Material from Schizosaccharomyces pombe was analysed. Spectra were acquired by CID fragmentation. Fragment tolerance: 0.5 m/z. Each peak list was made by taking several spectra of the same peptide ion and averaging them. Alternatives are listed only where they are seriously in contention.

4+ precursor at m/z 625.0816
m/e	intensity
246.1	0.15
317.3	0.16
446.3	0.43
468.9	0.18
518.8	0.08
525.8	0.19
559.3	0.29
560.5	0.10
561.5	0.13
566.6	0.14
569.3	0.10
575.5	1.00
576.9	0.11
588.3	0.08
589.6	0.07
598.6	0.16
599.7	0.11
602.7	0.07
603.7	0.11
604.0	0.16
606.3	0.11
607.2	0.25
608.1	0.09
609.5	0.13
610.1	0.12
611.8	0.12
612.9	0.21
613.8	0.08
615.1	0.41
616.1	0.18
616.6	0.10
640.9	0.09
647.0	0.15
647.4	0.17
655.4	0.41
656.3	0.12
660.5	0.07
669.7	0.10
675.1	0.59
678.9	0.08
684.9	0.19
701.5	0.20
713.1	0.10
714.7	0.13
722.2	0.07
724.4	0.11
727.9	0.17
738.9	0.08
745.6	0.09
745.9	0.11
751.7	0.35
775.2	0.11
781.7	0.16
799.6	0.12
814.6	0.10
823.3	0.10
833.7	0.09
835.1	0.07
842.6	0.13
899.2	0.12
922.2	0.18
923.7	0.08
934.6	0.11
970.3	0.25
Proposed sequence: EHGFAIPAINVTSSSTAIAALEAAR
How sure: 0.99
Chemical formula: C109H177N31O36 | Theoretical neutral mass: 2496.2973 Da | Source protein: Fructose-bisphosphate aldolase (fba1, P36580) | Order not shown by the fragments: E1-I6, P7-I9, T12-S13, S15-A17, A24-R25
Peak assignments:
y2: 246.1
y3: 317.3
y4: 446.3
b9^2+: 468.9
b10^2+: 525.8
y5: 559.3
b11^2+: 575.5
b6: 655.4
b6 isotope: 656.3
b13-H2O^2+: 660.5
b13^2+: 669.7
y14^2+: 675.1
y7: 701.5
b14^2+: 713.1
y15^2+ or a7: 724.4
y16^2+: 781.7
y8: 814.6
b17^2+: 842.6
b18^2+: 899.2
y19^2+: 922.2
b19^2+: 934.6